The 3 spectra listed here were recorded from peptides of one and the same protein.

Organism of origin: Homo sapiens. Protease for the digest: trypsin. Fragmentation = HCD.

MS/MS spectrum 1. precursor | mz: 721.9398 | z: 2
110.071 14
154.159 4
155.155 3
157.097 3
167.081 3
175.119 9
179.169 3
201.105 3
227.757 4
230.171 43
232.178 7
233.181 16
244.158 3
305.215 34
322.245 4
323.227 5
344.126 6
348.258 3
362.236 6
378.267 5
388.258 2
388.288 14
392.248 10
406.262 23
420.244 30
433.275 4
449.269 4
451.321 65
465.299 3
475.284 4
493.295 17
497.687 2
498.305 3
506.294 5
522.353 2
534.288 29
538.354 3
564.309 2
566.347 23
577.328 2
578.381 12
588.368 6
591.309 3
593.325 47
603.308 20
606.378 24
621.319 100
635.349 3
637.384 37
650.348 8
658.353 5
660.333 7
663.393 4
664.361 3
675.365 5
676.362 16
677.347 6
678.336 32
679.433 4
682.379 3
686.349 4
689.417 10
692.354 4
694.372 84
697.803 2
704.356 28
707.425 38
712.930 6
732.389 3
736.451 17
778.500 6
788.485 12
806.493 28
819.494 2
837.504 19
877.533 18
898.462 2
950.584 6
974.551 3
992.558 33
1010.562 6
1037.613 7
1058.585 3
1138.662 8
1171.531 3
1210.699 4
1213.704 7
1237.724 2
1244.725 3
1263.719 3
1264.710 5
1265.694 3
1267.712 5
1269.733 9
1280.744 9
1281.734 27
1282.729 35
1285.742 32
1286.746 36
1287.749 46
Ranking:
- (+304.21)-TSLTVADK(+304.21) (confident)
Labelled peaks: 451.32 [y1+], 566.35 [y2+], 637.38 [y3+], 736.45 [y4+], 837.50 [y5+], 950.58 [y6+], 1037.61 [y7+], 406.26 [b1+], 493.30 [b2+], 606.38 [b3+], 707.43 [b4+], 806.49 [b5+], 877.53 [b6+], 992.56 [b7+], 819.49 [y5-H2O+], 475.28 [b2-H2O+], 588.37 [b3-H2O+], 689.42 [b4-H2O+], 788.49 [b5-H2O+], 974.55 [b7-H2O+], 378.27 [a1+], 465.30 [a2+], 578.38 [a3+], 679.43 [a4+], 778.50 [a5+], 712.93 [precursor-H2O++], 305.22 [tag ion]

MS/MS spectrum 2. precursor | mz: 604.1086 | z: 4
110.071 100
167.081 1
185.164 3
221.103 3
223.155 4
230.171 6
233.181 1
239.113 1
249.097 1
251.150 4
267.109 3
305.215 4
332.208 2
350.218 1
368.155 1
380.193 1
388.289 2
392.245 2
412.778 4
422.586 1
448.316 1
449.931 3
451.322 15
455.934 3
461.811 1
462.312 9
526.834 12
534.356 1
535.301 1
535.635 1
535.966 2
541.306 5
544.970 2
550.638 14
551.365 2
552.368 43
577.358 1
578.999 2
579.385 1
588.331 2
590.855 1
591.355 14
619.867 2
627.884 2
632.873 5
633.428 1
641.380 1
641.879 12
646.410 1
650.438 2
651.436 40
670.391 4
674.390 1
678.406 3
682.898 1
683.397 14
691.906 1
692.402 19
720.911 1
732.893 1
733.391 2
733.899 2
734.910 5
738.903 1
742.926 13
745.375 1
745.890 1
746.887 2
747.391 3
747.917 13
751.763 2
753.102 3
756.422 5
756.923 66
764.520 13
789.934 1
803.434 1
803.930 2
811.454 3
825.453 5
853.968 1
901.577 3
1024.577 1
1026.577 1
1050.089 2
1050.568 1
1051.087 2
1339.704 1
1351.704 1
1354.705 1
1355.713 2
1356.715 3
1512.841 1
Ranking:
- (+304.21)-SK(+304.21)VEETTEHLVTK(+304.21) (confident)
Labelled peaks: 451.32 [y1+], 552.37 [y2+], 651.44 [y3+], 764.52 [y4+], 901.58 [y5+], 392.25 [b1+], 412.78 [b2++], 462.31 [b3++], 526.83 [b4++], 591.36 [b5++], 641.88 [b6++], 692.40 [b7++], 1512.84 [b8+], 756.92 [b8++], 825.45 [b9++], 550.64 [b9+++], 588.33 [b10+++], 534.36 [y2-H2O+], 633.43 [y3-H2O+], 632.87 [b6-H2O++], 683.40 [b7-H2O++], 747.92 [b8-H2O++], 223.16 [HL-CO internal], 239.11 [EH-CO internal], 249.10 [EH-H2O internal], 251.15 [HL internal], 267.11 [EH internal], 350.22 [HLV internal], 368.16 [TEH internal], 380.19 [EHL internal], 110.07 [H immonium], 305.22 [tag ion]

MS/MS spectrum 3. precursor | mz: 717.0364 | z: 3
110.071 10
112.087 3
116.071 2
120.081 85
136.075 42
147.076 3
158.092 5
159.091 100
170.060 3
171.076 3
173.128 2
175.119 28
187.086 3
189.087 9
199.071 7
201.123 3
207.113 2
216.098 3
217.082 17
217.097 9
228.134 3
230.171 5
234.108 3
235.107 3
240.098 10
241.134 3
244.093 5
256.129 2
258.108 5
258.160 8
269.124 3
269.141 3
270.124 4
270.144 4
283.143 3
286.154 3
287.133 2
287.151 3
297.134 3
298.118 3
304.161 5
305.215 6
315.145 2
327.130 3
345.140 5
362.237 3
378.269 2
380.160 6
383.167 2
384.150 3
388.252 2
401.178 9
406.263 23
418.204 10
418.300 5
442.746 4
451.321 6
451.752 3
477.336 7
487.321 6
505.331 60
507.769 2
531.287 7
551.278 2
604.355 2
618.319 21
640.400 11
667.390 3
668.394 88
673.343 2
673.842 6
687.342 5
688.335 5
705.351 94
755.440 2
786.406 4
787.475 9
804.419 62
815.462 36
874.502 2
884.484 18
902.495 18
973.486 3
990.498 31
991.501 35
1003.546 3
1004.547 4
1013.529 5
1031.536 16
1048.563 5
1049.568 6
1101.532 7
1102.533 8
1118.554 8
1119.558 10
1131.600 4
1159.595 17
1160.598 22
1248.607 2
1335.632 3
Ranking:
- (+304.21)-TVYFSEQWVSSLNER (confident)
Labelled peaks: 175.12 [y1+], 304.16 [y2+], 418.20 [y3+], 531.29 [y4+], 618.32 [y5+], 705.35 [y6+], 804.42 [y7+], 990.50 [y8+], 1118.55 [y9+], 406.26 [b1+], 505.33 [b2+], 668.39 [b3+], 815.46 [b4+], 902.50 [b5+], 1031.54 [b6+], 1159.60 [b7+], 158.09 [y1-NH3+], 286.15 [y2-H2O+], 287.13 [y2-NH3+], 401.18 [y3-NH3+], 687.34 [y6-H2O+], 786.41 [y7-H2O+], 1101.53 [y9-NH3+], 487.32 [b2-H2O+], 884.48 [b5-H2O+], 1013.53 [b6-H2O+], 378.27 [a1+], 477.34 [a2+], 640.40 [a3+], 874.50 [a5+], 1003.55 [a6+], 1131.60 [a7+], 173.13 [SL-CO internal], 189.09 [SE-CO internal], 199.07 [SE-H2O internal], 201.12 [SL internal], 207.11 [FS-CO internal], 216.10 [NE-CO internal], 217.08 [SE internal], 217.10 [FS-H2O internal], 228.13 [LN internal], 235.11 [FS internal], 240.10 [EQ-H2O internal], 244.09 [NE internal], 258.11 [EQ internal], 287.15 [QW-CO internal], 315.15 [QW internal], 327.13 [SEQ-H2O internal], 345.14 [SEQ internal], 112.09 [R-NH3 immonium], 120.08 [F immonium], 136.08 [Y immonium], 159.09 [W immonium], 305.22 [tag ion], 991.50 [y8+ M+1], 1004.55 [a6+ M+1], 1102.53 [y9-NH3+ M+1], 1119.56 [y9+ M+1], 1160.60 [b7+ M+1]

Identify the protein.
Kinesin-like protein KIF11 (KIF11, P52732).

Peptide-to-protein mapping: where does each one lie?
TSLTVADK (660-667), TVYFSEQWVSSLNER (826-840), SKVEETTEHLVTK (1033-1045).

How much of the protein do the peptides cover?
36 of 1056 residues covered (3%).